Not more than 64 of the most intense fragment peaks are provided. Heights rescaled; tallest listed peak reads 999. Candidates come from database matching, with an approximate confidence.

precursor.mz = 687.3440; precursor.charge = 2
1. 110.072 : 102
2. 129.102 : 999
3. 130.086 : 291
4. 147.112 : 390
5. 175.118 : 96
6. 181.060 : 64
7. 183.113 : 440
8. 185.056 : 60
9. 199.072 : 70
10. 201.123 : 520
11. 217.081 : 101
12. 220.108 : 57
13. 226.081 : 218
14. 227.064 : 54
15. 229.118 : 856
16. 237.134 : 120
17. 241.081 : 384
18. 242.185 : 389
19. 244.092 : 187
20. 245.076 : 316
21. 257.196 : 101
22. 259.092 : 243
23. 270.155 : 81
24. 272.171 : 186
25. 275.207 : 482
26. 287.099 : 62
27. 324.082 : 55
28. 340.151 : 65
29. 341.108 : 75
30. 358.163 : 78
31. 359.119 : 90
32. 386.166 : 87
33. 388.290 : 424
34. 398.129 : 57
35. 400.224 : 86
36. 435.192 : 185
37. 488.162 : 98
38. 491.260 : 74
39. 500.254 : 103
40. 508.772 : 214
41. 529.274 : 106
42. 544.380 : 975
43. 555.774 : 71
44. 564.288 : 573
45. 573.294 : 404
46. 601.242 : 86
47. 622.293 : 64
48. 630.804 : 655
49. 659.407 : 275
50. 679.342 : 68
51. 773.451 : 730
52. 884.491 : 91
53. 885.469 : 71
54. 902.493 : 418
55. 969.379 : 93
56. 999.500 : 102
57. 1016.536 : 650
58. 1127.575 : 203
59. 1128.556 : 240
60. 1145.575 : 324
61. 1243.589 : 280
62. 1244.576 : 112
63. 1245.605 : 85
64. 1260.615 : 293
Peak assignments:
129.102  y1-H2O
544.380  y5
229.118  b2
773.451  y7
630.804  y11 2+
1016.536  y9
564.288  y10-H2O 2+
201.123  a2
275.207  y2
388.290  y3
902.493  y8
573.294  y10 2+
147.112  y1
242.185  internal-LK
1145.575  y10
245.076  internal-DE
1260.615  y11
130.086  y1-NH3
1243.589  y11-NH3
659.407  y6
1128.556  y10-NH3
226.081  internal-EN-H2O
508.772  y9 2+
1127.575  y10-H2O
244.092  internal-EN
500.254  y9-NH3 2+
999.500  y9-NH3
217.081  internal-DE-CO
257.196  y2-H2O
488.162  internal-DENE
969.379  b9-NH3
884.491  y8-H2O
359.119  internal-DEN
386.166  internal-NN[+0.9840]GV
601.242  b5
358.163  b3
341.108  internal-DEN-H2O
885.469  y8-NH3
340.151  b3-H2O
622.293  y11-NH3 2+
287.099  internal-NN[+0.9840]G
227.064  internal-DE-H2O
Peptide: IDENENN[+0.9840]GVLKK
Estimated probability: 99%
Chemical formula: C57H96N16O23
Matched intensity: 82%
From protein: DDB1- and CUL4-associated factor 8 (DCAF8, Q5TAQ9)
Residues: 364-375
Species: Homo sapiens
Precursor neutral mass: 1372.673 Da
Residues whose order the peaks leave open: G8-V9

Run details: Biological source: Homo sapiens. The enzyme used for digestion was trypsin. Fragmentation method: HCD.